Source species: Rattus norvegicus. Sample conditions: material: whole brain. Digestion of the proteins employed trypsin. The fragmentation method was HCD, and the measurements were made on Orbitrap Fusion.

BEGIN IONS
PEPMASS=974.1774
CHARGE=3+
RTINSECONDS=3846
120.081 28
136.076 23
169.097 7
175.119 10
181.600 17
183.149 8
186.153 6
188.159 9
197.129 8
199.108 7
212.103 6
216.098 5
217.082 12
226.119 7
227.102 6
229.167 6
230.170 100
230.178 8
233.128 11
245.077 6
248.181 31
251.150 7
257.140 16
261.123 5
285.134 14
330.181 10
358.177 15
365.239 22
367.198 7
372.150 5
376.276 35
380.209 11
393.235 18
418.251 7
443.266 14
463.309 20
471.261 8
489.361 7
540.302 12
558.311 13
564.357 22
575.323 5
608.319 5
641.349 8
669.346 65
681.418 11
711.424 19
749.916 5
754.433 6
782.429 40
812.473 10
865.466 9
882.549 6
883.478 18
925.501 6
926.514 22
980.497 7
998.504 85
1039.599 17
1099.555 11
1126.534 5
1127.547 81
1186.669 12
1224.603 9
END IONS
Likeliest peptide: (tmt)-YFEITDEPPYIHFLNTFTSK(tmt), secure, 99%
Elemental formula: C134[13C]8H204N26[15N]2O38; Theoretical neutral mass: 2919.5100 Da; Mass error: +0.1 ppm; Explained intensity: 78%; Bond coverage: 16 of 19; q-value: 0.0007; Observed mass: 2919.510 Da; Stretches of unproven order: P9-H12
Fragment assignments:
| m/z | ion |
|---|---|
| 376.276 | y1 +K(tmt) |
| 463.309 | y2 +S |
| 564.357 | y3 +T |
| 711.424 | y4 +F |
| 812.473 | y5 +T |
| 926.514 | y6 +N |
| 1039.599 | y7 +L |
| 1186.669 | y8 +F |
| 393.235 | b1 +(tmt)-Y |
| 540.302 | b2 +F |
| 669.346 | b3 +E |
| 782.429 | b4 +I |
| 883.478 | b5 +T |
| 998.504 | b6 +D |
| 1127.547 | b7 +E |
| 1224.603 | b8 +P |
| 865.466 | b5-H2O |
| 980.497 | b6-H2O |
| 365.239 | a1 |
| 641.349 | a3 |
| 754.433 | a4 |
| 1099.555 | a7 |
| 199.108 | internal EP-CO |
| 216.098 | internal NT |
| 217.082 | internal TD |
| 227.102 | internal EP |
| 233.128 | internal PY-CO |
| 245.077 | internal DE |
| 251.150 | internal IH |
| 257.140 | internal HF-CO |
| 261.123 | internal PY |
| 285.134 | internal HF |
| 358.177 | internal PPY |
| 471.261 | internal PPYI |
| 608.319 | internal PPYIH |
| 120.081 | imm F |
| 136.076 | imm Y |
| 230.170 | intact tag |